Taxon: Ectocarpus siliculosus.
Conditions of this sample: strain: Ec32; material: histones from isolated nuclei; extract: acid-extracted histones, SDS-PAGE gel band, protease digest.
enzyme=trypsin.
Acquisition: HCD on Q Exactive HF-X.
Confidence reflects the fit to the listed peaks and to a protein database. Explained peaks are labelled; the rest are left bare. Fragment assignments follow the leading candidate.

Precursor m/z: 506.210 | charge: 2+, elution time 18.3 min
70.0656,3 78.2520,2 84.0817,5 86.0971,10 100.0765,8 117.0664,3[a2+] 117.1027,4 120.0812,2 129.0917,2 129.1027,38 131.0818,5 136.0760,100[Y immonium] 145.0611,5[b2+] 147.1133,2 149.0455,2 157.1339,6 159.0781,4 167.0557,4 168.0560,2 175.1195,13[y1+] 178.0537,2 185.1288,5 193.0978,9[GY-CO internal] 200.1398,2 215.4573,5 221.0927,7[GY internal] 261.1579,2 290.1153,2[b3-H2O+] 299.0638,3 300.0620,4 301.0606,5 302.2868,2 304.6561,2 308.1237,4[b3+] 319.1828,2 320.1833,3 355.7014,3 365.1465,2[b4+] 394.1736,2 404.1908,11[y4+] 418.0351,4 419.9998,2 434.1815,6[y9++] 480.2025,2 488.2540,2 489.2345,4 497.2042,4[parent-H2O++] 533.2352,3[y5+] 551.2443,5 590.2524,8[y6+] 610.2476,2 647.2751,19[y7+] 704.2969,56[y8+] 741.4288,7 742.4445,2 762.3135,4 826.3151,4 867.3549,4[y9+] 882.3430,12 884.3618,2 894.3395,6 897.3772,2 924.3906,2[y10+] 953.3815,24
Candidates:
* SGYGGGEGGDR (confidence 99%)
Formula: C39H58N14O18 | Calculated monoisotopic mass: 1010.4054 Da | Bonds covered: 8 of 10 | Protein: Hyaluronan/mRNA-binding protein domain-containing protein (Esi_0378_0023, D7FZM3) | Protein's organism: Ectocarpus siliculosus